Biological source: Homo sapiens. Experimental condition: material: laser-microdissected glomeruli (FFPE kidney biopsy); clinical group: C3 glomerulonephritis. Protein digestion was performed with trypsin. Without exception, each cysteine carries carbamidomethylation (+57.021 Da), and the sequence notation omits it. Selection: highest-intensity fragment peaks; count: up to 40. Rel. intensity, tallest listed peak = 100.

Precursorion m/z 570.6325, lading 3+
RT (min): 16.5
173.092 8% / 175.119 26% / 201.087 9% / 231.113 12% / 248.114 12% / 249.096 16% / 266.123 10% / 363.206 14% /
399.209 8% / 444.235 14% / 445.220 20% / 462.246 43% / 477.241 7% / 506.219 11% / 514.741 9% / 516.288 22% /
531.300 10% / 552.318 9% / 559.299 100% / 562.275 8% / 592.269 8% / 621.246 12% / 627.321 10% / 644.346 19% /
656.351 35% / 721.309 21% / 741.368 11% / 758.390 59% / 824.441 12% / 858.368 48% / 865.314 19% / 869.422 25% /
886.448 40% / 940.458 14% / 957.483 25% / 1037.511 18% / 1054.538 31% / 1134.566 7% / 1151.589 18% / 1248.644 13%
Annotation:
- 175.119: y1+
- 248.114: b2-H2O+
- 249.096: b2-NH3+
- 266.123: b2+
- 444.235: b4-H2O+
- 445.220: b4-NH3+
- 462.246: b4+
- 516.288: y4+
- 531.300: a5+
- 559.299: b5+
- 627.321: y5-NH3+
- 644.346: y5+
- 656.351: b6+
- 741.368: y6-NH3+
- 758.390: y6+
- 824.441: b8+
- 869.422: y7-NH3+
- 886.448: y7+
- 940.458: y8-NH3+
- 957.483: y8+
- 1037.511: y9-NH3+
- 1054.538: y9+
- 1134.566: y10-NH3+
- 1151.589: y10+
- 1248.644: y11+
Hits:
  QHPVPPPAQNQNQVR, 99%
Mods: none
Error: -0.0 ppm
Share of listed intensity explained: 75%
Protein's organism: Homo sapiens
Order not fixed by the main ion series: Q1-H2, P3-V4, N12-V14
Looks chimeric with: LGIHEDSTNR/2 at m/z 571.28, with y4+ 477.241, y5+ 592.269, y6+ 721.309, y7+ 858.368